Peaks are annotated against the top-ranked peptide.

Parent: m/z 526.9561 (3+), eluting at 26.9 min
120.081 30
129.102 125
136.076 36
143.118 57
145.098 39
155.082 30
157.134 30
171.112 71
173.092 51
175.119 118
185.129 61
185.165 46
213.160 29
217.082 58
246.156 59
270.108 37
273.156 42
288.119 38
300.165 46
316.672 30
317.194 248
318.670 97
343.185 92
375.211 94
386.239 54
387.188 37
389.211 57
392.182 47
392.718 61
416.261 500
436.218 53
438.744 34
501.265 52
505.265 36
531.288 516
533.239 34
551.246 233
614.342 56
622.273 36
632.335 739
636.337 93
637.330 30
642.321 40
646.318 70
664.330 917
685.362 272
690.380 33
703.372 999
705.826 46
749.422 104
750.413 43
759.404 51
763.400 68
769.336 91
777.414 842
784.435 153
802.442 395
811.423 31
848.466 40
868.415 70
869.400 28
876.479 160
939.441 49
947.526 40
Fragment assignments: imm. Y 136.076 | int(VA-CO) 143.118 | int(AT-CO) 145.098 | int(AT-H2O) 155.082 | int(VA) 171.112 | int(AT) 173.092 | y1 175.119 | int(LV-CO) 185.165 | int(LV) 213.160 | int(TD) 217.082 | y2 246.156 | int(ATD-H2O) 270.108 | b3 273.156 | int(ATD) 288.119 | y3-NH3 300.165 | y6²⁺ 316.672 | y3 317.194 | y7-H2O²⁺ 343.185 | int(VATD) 387.188 | b7²⁺ 389.211 | int(YDI) 392.182 | y8-H2O²⁺ 392.718 | y4 416.261 | b4 436.218 | b8²⁺ 438.744 | int(YDIL) 505.265 | y5 531.288 | b5-H2O 533.239 | b5 551.246 | y6 632.335 | a6 636.337 | b6-H2O 646.318 | b6 664.330 | y7-H2O 685.362 | y7 703.372 | a7 749.422 | b7-H2O 759.404 | b7 777.414 | y8-H2O 784.435 | y8 802.442 | b8 876.479 | b9 947.526
Possible identities:
1) SGKYDILVATDVAAR (0.99)
Modifications: none; Elemental formula: C69H115N19O23; Precursor error: +3.3 ppm; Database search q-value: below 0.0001; Source protein: DEAD/DEAH box helicase domain protein (Amuc_2025, B2UP64); Organism: Akkermansia muciniphila; Precursor neutral mass: 1577.846 Da

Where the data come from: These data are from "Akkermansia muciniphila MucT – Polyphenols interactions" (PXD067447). The sample is from Akkermansia muciniphila ATCC BAA-835. Experimental condition: strain: MucT (ATCC BAA-835); material: cells; medium: basal medium; treatment: vehicle control; time: 21 h. Digestion protease: trypsin. The measurements used Orbitrap Exploris 480 as the mass spectrometer and HCD for fragmentation.